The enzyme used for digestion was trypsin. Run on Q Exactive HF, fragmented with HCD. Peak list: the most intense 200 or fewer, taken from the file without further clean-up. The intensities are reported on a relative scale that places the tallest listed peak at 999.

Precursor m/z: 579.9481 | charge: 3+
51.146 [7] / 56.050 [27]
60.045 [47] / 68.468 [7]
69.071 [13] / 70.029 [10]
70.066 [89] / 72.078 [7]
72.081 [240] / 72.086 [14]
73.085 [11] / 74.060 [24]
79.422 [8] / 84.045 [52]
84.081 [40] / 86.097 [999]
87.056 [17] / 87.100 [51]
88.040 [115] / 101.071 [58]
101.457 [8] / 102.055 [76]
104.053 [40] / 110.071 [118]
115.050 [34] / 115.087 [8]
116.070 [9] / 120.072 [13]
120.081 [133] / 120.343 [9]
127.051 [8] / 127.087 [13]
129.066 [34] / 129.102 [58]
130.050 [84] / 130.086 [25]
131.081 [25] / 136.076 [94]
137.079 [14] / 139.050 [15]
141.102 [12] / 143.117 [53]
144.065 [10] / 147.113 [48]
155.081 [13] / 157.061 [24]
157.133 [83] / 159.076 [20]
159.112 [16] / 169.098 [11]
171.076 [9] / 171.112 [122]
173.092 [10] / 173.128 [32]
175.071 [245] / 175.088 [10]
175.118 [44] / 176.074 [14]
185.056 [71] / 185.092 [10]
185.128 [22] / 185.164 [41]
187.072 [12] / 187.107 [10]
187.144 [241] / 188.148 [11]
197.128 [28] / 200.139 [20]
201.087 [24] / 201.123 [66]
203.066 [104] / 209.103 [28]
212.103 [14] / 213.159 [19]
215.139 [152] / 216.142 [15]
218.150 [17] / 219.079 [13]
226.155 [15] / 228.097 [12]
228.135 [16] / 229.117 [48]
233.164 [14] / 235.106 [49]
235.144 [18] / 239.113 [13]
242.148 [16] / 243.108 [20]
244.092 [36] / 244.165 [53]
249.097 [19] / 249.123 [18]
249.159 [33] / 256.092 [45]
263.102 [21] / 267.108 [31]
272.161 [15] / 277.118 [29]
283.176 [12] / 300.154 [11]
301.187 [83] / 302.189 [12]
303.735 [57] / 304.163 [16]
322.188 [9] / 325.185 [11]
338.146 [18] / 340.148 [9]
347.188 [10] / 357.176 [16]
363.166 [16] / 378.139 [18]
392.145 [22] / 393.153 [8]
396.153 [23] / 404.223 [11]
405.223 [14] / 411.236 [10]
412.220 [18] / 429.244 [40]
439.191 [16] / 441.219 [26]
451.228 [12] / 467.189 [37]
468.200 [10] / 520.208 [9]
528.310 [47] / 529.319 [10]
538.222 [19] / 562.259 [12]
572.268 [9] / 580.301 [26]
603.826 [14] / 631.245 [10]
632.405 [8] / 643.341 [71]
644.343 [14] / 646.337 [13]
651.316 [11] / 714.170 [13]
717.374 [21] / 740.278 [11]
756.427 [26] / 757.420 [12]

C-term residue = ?
The residue is lysine (K).

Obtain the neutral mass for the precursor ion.
Using (m/z − 1.00728) × 3, the mass is 1736.822 Da.

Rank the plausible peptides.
{"DSAEEHALEIDVQGPK": "confident, 99%"}

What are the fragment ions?
| m/z | ion |
|---|---|
| 86.10 | immonium L/I |
| 175.07 | a2 |
| 72.08 | immonium V |
| 110.07 | immonium H |
| 88.04 | a1 |
| 203.07 | b2 |
| 70.07 | immonium P |
| 301.19 | y3 |
| 157.13 | int AL-CO |
| 102.06 | immonium E |
| 185.06 | b2-H2O |
| 643.34 | y6 |
| 201.12 | int ID-CO |
| 129.10 | y1-H2O |
| 101.07 | immonium Q |
| 244.17 | y2 |
| 84.05 | immonium E-H2O |
| 87.10 | immonium L/I M+1 |
| 147.11 | y1 |
| 229.12 | int ID |
| 528.31 | y5 |
| 60.05 | immonium S |
| 256.09 | b3-H2O |
| 84.08 | immonium K-NH3 |
| 429.24 | y4 |
| 467.19 | int AEEH |
| 267.11 | int EH |
| 209.10 | int HA |
| 756.43 | y7 |
| 130.09 | y1-NH3 |
| 131.08 | int SA-CO |
| 74.06 | y1^2 |
| 201.09 | int AE |
| 396.15 | int EEH |
| 185.13 | int AL |
| 159.08 | int SA |
| 200.14 | int VQ-CO |
| 249.10 | int EH-H2O |
| 338.15 | int EHA |
| 378.14 | int EEH-H2O |
| 412.22 | y4-NH3 |
| 228.14 | int VQ |
| 226.16 | y2-H2O |
| 176.07 | a2 M+1 |
| 603.83 | y11^2 |
| 644.34 | y6 M+1 |
| 239.11 | int EH-CO |
| 127.09 | int GP-CO |
| 155.08 | int GP |
| 302.19 | y3 M+1 |
| 283.18 | y3-H2O |
| 451.23 | int EHAL |
| 73.09 | immonium V M+1 |
| 740.28 | b7 |
| 529.32 | y5 M+1 |
| 411.24 | y4-H2O |
| 173.09 | int AE-CO |
| 322.19 | int HAL |

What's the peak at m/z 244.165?
The ion y2 gives the peak at m/z 244.165; it corresponds to the last 2 residues (PK), charge 1+.

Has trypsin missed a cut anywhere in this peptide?
None present.

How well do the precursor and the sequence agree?
Referenced to the computed m/z of 579.9478, the error is +0.4 ppm.

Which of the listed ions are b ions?
b2 and b7.